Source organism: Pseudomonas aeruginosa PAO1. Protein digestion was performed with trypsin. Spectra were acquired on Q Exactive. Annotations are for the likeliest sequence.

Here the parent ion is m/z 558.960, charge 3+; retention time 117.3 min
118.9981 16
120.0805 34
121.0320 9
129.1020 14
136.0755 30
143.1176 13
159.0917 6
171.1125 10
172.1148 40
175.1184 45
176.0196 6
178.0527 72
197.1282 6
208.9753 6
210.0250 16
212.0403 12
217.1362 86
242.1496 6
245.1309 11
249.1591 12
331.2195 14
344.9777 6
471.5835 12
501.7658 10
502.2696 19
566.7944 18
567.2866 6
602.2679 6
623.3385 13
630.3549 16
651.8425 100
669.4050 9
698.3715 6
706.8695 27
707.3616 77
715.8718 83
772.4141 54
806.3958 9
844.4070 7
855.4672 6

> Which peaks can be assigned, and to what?
y1 +R: 175.1184
y2 +R: 331.2195
y8++: 502.2696
y9++ +E: 566.7944
y10++ +L: 623.3385
y11++ +G: 651.8425
y12++ +Q: 715.8718
y13++ +L: 772.4141
b2 +ML: 245.1309
y5-NH3: 669.4050
y7-NH3: 855.4672
y12-H2O++: 706.8695
y12-NH3++: 707.3616
a2: 217.1362
internal GL-CO: 143.1176
internal GL: 171.1125
internal LQ: 242.1496

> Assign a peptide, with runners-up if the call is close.
MLQGLEMGELLERR
Confidence in the match: secure
Also possible: n/a

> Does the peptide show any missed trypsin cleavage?
n = 1; after R13.